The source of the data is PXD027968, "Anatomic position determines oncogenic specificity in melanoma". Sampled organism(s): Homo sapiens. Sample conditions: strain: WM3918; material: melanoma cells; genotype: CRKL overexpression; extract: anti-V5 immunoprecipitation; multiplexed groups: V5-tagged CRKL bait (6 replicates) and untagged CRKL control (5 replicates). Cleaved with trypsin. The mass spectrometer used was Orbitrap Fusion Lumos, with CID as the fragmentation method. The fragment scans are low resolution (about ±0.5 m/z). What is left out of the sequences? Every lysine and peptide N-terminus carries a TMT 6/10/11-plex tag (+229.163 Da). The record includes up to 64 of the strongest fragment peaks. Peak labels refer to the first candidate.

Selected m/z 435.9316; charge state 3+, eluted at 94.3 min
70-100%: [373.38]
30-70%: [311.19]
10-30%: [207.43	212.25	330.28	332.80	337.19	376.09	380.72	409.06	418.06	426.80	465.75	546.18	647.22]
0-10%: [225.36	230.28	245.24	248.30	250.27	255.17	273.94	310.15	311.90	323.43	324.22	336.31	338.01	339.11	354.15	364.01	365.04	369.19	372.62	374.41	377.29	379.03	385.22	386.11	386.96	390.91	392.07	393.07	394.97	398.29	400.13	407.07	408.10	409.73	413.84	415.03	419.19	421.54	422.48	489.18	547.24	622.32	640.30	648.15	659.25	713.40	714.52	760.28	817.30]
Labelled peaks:
ion	m/z
b5^2	330.28
y1	376.09
b6^2	380.72
y6^2 or b7^2	409.06
b8^2	465.75
y3	546.18
y3+i	547.24
y4	647.22
y4+i	648.15
b6	760.28
Candidate: SGDVATGLK (prob. 90%)
PTMs: only the fixed ones; Calculated monoisotopic mass: 1304.7706 Da; Explained intensity: 25%; Bond coverage: 3 of 8; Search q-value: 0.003; Source protein: Tetratricopeptide repeat protein 27 (TTC27, Q6P3X3); Order not shown by the fragments: S1-A5, G7-L8